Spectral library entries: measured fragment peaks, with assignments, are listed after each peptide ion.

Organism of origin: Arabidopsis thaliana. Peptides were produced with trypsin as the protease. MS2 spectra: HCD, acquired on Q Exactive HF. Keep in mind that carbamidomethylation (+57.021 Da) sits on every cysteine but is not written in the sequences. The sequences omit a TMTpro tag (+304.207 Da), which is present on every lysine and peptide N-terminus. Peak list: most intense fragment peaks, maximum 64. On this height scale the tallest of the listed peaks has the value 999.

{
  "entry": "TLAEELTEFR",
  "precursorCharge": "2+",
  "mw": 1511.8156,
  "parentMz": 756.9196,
  "peakList": [[101.071, 102], [102.055, 425, "imm(E)"], [110.072, 95], [112.087, 109, "imm(R-NH3)"], [120.081, 747, "imm(F)"], [136.076, 738], [158.092, 159, "y1-NH3"], [159.077, 92], [175.119, 706, "y1"], [183.149, 147], [187.072, 93], [197.129, 120], [198.076, 94], [201.087, 179], [201.123, 103], [202.082, 324], [203.066, 100], [212.139, 145], [213.087, 142], [215.139, 149], [227.103, 101], [230.170, 412], [235.108, 120], [240.134, 235], [258.108, 125], [259.093, 151], [263.139, 155], [273.120, 198], [286.102, 110], [287.087, 202], [289.119, 98], [301.772, 116], [301.789, 94], [305.160, 151, "y2-NH3"], [305.214, 295, "cleaved tag"], [322.187, 546, "y2"], [373.261, 148], [388.288, 130], [396.187, 115], [406.262, 207, "b1"], [416.130, 227], [418.296, 222], [451.319, 999], [456.283, 180], [519.345, 180, "b2"], [563.331, 137], [565.341, 338], [580.362, 212], [665.361, 244, "y5"], [670.335, 206], [719.434, 120], [765.446, 233], [792.407, 115], [848.467, 318, "b5"], [994.491, 93, "y8"], [1107.581, 96], [1339.710, 102], [1340.700, 117], [1353.716, 259], [1354.724, 303], [1355.695, 402], [1356.698, 639], [1357.703, 796], [1359.738, 192]]
}
Probability: 90%

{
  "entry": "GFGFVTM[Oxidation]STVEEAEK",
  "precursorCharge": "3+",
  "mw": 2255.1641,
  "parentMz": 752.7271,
  "peakList": [[102.055, 127, "imm(E)"], [110.072, 808], [120.081, 411, "imm(F)"], [136.076, 235], [167.081, 132], [171.076, 71], [173.128, 87, "VT-CO internal"], [175.119, 113], [183.113, 136, "VT-H2O internal"], [183.149, 138], [201.123, 129, "VT internal"], [214.053, 101], [217.064, 89], [229.118, 93, "VE internal"], [230.170, 314], [231.080, 93, "TM[Oxidation]-H2O internal"], [232.177, 71], [233.128, 93], [249.090, 148, "TM[Oxidation] internal"], [259.092, 77, "EE internal"], [300.101, 88], [305.214, 279, "cleaved tag"], [314.134, 97], [318.112, 153], [362.236, 80, "b1"], [388.287, 166], [401.148, 104], [410.237, 133], [418.298, 84], [420.241, 106], [440.214, 99], [448.253, 302], [451.319, 999, "y1"], [457.258, 146], [509.305, 102, "b2"], [521.770, 70], [548.374, 124], [562.352, 112, "y2-H2O"], [564.403, 68], [566.326, 323, "b3"], [569.325, 219], [572.768, 86], [580.362, 383, "y2"], [605.340, 83], [646.301, 72], [651.399, 322, "y3"], [664.399, 78], [682.409, 433], [685.408, 151], [713.393, 846, "b4"], [760.415, 83], [780.441, 169, "y4"], [784.468, 102, "a5"], [790.424, 74], [812.462, 584, "b5"], [818.453, 67], [819.466, 108], [895.500, 165, "b6-H2O"], [901.436, 84], [909.484, 198, "y5"], [913.509, 231, "b6"], [981.514, 80], [1014.520, 89], [1327.647, 205]]
}
Probability: 99%

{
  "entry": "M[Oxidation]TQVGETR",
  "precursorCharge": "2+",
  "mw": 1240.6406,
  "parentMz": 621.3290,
  "peakList": [[110.072, 46], [112.087, 28, "imm(R-NH3)"], [136.076, 21], [158.092, 41, "y1-NH3"], [160.043, 21], [175.119, 156, "y1"], [230.170, 130], [232.177, 35], [259.141, 71, "y2-NH3"], [276.167, 307, "y2"], [276.216, 83], [303.177, 19], [305.214, 83, "cleaved tag"], [323.225, 42], [388.252, 27], [388.287, 23], [426.243, 25], [435.289, 22], [451.320, 172], [452.250, 22, "b1"], [462.231, 23, "y4"], [489.299, 19, "b2-CH4SO"], [549.293, 21], [561.301, 17, "y5"], [567.315, 44], [580.325, 24], [588.827, 60], [589.328, 999, "prec-CH4SO(2+)"], [603.359, 25], [604.363, 85], [613.815, 46], [615.311, 17], [617.357, 53, "b3-CH4SO"], [681.356, 33, "b3"], [689.358, 164, "y6"], [716.426, 36, "b4-CH4SO"], [773.381, 39, "y7-NH3"], [773.453, 34, "b5-CH4SO"], [790.405, 69, "y7"], [798.373, 79], [874.505, 19], [902.490, 73, "b6-CH4SO"], [948.486, 45, "b6-H2O"], [1000.507, 19], [1002.515, 28], [1003.505, 32], [1004.521, 32], [1005.507, 43], [1017.516, 121], [1018.514, 188], [1020.524, 310], [1021.526, 321], [1022.531, 334], [1047.515, 25], [1048.517, 32], [1050.526, 26], [1051.545, 18], [1081.516, 20], [1082.539, 22], [1083.539, 27], [1084.544, 41], [1085.548, 48], [1086.528, 56], [1087.553, 33]]
}
Probability: 99%